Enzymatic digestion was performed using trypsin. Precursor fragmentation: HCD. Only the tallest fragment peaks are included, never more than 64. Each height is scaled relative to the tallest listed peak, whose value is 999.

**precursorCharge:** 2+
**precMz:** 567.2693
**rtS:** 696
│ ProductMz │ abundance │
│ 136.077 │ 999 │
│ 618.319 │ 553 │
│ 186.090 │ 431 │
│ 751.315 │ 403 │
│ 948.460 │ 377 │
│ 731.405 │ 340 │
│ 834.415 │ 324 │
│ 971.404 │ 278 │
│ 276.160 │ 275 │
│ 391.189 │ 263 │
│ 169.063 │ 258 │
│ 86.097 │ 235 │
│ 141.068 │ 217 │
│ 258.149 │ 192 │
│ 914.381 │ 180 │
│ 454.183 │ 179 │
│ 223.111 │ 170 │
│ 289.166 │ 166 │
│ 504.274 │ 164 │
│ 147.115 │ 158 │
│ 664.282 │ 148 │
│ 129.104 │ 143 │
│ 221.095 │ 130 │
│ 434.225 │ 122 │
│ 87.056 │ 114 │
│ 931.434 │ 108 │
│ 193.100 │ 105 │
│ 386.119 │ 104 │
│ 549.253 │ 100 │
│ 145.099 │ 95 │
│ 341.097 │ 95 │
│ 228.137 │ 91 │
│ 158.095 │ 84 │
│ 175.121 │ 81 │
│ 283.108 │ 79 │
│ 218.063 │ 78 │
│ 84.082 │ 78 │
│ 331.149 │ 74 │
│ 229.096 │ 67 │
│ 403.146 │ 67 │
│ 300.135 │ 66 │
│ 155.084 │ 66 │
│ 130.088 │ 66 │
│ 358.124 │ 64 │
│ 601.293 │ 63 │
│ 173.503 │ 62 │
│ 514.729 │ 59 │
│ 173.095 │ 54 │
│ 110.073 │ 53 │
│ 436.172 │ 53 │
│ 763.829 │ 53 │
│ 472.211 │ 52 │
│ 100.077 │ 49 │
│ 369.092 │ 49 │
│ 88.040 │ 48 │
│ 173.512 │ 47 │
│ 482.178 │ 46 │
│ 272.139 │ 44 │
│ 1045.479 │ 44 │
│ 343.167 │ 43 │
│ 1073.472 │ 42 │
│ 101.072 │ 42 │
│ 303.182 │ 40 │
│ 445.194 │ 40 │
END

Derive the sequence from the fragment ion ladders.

At charge 2+, a precursor m/z of 567.2693 gives a neutral mass of 1132.524 Da.

y ions in order from the C-terminus, measured from water plus a proton (19.018):
y1 147.115: +128.097 = K
y2 276.160: +129.045 = E
y3 391.189: +115.029 = D
y4 504.274: +113.085 = L/I
y5 618.319: +114.045 = N
y6 731.405: +113.086 = L/I
y7 834.415: +103.010 = C
y8 948.460: +114.045 = N
MH+ minus the last y ion: 185.07 = maybe A + N, or G + Q; order not shown

b series, read from the N-terminus, beginning at a proton (1.007):
b2 186.090: +185.083 = maybe A + N, or G + Q; order not shown
b3 300.135: +114.045 = N
b4 403.146: +103.011 = C

Partial sequence: {185.083}NCLNLDEK. Each L may be isoleucine.

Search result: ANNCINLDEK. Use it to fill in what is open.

AN accounts for the 185.083 gap (calc. 185.080).
Whole peptide: calculated 1132.518 Da, measured 1132.524.

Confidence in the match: 99%
Fragment annotation: {"147.115": "y1 +K", "276.160": "y2 +E", "391.189": "y3 +D", "504.274": "y4 +L", "618.319": "y5 +N", "731.405": "y6 +I", "834.415": "y7 +C", "948.460": "y8 +N", "186.090": "b2 +AN", "300.135": "b3 +N", "403.146": "b4 +C", "129.104": "y1-18", "130.088": "y1-17", "258.149": "y2-18", "601.293": "y5-17", "931.434": "y8-17", "1045.479": "y9-17", "169.063": "b2-17", "283.108": "b3-17", "386.119": "b4-17", "158.095": "a2", "272.139": "a3", "218.063": "int. NC", "228.137": "int. IN", "229.096": "int. NN", "331.149": "int. NCI", "343.167": "int. NLD", "445.194": "int. NNCI", "472.211": "int. NLDE", "84.082": "immonium K-17", "86.097": "immonium L/I", "87.056": "immonium N", "88.040": "immonium D"}